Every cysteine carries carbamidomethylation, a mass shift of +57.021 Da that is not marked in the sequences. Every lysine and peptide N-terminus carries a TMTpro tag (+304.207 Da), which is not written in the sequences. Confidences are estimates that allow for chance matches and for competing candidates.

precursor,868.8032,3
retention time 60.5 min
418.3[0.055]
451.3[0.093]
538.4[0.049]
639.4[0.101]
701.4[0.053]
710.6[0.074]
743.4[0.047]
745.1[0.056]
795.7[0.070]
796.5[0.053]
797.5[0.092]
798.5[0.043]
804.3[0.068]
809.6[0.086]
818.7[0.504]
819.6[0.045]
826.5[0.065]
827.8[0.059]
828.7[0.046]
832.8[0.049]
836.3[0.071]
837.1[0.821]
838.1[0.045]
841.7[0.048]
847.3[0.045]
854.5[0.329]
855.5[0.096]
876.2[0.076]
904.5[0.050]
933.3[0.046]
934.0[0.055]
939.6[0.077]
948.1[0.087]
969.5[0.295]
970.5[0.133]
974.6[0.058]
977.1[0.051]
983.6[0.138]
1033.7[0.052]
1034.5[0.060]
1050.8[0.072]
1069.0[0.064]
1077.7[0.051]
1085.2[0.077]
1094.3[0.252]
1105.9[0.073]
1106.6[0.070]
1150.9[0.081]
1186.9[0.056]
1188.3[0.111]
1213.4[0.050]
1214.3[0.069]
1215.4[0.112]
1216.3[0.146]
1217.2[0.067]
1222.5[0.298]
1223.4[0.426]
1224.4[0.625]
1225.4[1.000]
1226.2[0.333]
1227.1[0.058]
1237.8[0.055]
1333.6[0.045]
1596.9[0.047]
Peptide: ISFSDDFSKN[Deamidated]GSATSK [0.85]
Modifications: deamidation on N10; Explained intensity: 31%; Precursor neutral mass: 2603.388 Da; Order not shown by the fragments: S4-F7, K9-G11
Fragment matches: 451.3: y1 | 538.4: y2 | 639.4: y3 | 710.6: y4 | 797.5: y5 | 701.4: y8^2 | 745.1: y9^2 | 977.1: y13^2 | 1050.8: y14^2 | 1094.3: y15^2 | 418.3: b1 | 904.5: b11^2 | 948.1: b12^2 | 983.6: b13^2 | 1077.7: b15^2 | 974.6: b13-18^2 | 826.5: a5 | 809.6: b9-18^2 or y10-18^2 | 818.7: y10^2 or b9^2 | 854.5: y6 or b5 | 969.5: y7 or b6 | 798.5: y5 M+1

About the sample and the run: Sample from Homo sapiens. Experimental condition: material: retina (macular punch inferior to fovea); mixed in multiplex: post-mortem interval 12 h and 18 h, 7 donors; fraction: high pH fraction 31% acetonitrile. The proteins were cleaved with trypsin. The instrument in this experiment was Orbitrap Eclipse; ions were fragmented by CID. Low-resolution MS/MS; allow 0.5 m/z on fragment masses.